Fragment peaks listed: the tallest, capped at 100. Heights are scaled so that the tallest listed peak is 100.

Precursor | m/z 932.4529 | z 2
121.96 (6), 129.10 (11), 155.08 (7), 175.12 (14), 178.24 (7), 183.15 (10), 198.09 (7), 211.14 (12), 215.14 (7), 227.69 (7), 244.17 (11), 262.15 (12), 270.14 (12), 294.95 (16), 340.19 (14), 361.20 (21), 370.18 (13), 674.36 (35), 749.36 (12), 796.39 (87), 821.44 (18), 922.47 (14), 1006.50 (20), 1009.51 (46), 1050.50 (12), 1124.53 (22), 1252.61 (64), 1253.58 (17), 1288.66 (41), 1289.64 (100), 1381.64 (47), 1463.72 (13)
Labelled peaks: 175.12 y1, 183.15 int. PL-CO, 211.14 int. PL, 340.19 int. PLE, 361.20 y2, 370.18 b4, 674.36 y5, 796.39 y13²⁺, 821.44 y6, 922.47 y7, 1009.51 y8, 1124.53 y9, 1252.61 y10, 1381.64 y11
ID: GTNPLEQDSTFAELWR [99%]
Calculated mass: 1862.8799 Da | Explained intensity: 57% | Cleavages seen: 11 of 15 | Neutral mass: 1862.891 Da

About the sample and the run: The sample was taken from Homo sapiens. The digesting enzyme was trypsin. Fragmentation | HCD.